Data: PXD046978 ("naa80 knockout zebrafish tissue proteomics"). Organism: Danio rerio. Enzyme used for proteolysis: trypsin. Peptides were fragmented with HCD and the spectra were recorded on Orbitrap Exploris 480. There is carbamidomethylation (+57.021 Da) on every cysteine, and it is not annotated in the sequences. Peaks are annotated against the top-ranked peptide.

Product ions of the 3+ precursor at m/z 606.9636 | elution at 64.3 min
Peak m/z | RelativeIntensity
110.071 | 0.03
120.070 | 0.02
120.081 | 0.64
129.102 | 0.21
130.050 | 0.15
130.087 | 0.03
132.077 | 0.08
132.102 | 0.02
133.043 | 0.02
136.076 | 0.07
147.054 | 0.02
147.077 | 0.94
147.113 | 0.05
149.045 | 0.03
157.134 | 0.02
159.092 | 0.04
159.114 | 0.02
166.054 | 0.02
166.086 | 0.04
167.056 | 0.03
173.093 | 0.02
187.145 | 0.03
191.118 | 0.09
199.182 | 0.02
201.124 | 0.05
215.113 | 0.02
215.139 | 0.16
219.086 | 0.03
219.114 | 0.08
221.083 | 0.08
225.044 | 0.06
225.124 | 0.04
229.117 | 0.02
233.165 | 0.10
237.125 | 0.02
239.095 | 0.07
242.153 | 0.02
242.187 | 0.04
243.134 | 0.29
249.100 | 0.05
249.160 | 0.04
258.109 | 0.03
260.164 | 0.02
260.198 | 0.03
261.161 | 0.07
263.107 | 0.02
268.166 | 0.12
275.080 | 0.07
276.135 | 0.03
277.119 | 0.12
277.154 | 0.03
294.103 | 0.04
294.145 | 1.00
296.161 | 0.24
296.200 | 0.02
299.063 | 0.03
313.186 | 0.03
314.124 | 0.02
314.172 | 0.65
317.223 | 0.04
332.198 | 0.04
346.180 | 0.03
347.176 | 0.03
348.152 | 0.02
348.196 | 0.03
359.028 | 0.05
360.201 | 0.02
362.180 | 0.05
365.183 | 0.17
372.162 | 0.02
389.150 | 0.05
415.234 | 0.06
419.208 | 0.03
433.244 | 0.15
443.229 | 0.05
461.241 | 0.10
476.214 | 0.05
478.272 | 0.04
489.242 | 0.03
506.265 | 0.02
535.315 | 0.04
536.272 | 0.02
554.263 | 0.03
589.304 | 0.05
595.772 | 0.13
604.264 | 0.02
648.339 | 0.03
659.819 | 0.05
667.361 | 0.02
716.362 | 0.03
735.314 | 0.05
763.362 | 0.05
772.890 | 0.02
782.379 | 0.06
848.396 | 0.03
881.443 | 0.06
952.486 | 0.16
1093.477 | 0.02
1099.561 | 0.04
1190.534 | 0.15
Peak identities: y1 147.113; y2 260.198; y4 506.265; y6 648.339; y7 763.362; y11 1093.477; y12 1190.534; y12^2 595.772; y13^2 659.819; y14^2 716.362; b2 275.080; y1-H2O 129.102; y1-NH3 130.087; y2-H2O 242.187; y4-NH3 489.242; immonium C(cam) 133.043
Proposed peptide: NCILKPGGSEDAADMLK, probability 90%
Mods: only the fixed ones
Theoretical neutral mass: 1817.8652 Da
Explained intensity: 11%
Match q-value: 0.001
Source protein: Thimet oligopeptidase isoform X1 (thop1, A0AC58GQ34)
Position in protein: 661-677
Organism: Danio rerio
Order not fixed by the main ion series: N1-C2, G7-E10, D14-M15